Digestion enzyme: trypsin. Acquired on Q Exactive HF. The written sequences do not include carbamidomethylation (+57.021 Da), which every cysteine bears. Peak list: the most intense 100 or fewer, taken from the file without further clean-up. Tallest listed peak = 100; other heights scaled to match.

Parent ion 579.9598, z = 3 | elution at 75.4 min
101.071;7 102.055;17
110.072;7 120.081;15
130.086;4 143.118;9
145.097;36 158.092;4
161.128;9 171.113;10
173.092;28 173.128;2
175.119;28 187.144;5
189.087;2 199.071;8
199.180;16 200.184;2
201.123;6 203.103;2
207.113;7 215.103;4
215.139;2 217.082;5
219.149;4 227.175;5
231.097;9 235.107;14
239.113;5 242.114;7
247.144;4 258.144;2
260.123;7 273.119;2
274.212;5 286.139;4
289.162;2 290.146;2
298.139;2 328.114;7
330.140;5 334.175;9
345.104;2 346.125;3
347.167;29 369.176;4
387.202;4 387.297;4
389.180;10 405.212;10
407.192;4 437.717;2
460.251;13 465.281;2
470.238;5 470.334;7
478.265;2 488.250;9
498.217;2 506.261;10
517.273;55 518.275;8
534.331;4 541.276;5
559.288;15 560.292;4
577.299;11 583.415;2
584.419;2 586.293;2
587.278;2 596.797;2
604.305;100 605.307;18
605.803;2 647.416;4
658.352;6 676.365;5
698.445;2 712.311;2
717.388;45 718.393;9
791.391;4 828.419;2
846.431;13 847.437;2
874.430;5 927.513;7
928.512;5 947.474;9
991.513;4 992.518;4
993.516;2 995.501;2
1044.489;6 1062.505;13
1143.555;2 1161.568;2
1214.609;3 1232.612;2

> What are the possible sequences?
TASFVAVDTELSGLGDR
Conf.: confident, 99%
Competing matches: none in contention

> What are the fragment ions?
imm E = 102.055, imm F = 120.081, internal-VA-CO = 143.118, a2 = 145.097, y1-NH3 = 158.092, internal-VA = 171.113, b2 = 173.092, internal-LS-CO = 173.128, y1 = 175.119, internal-DT-CO = 189.087, internal-DT-H2O = 199.071, internal-LS = 201.123, internal-TE-CO = 203.103, internal-SF-CO = 207.113, internal-VD = 215.103, internal-DT = 217.082, internal-FV-CO = 219.149, internal-TE = 231.097, internal-SF = 235.107, b3-H2O = 242.114, internal-FV = 247.144, internal-LSG = 258.144, b3 = 260.123, y2-NH3 = 273.119, internal-AVD = 286.139, y2 = 290.146, internal-DTE-H2O = 328.114, y3-NH3 = 330.140, internal-SFV = 334.175, internal-DTE = 346.125, y3 = 347.167, b4-H2O = 389.180, internal-ASFV = 405.212, b4 = 407.192, y4 = 460.251, a5 = 478.265, b5-H2O = 488.250, b5 = 506.261, y5 = 517.273, y5+i = 518.275, b6-H2O = 559.288, b6-H2O+i = 560.292, b6 = 577.299, y6-H2O = 586.293, y6-NH3 = 587.278, y6 = 604.305, y6+i = 605.307, b7-H2O = 658.352, b7 = 676.365, y7 = 717.388, y7+i = 718.393, b8 = 791.391, y8-H2O = 828.419, y8 = 846.431, y8+i = 847.437, b9-H2O = 874.430, y9 = 947.474, y10-H2O = 1044.489, y10 = 1062.505, y11-H2O = 1143.555, y11 = 1161.568, y12-H2O = 1214.609, y12 = 1232.612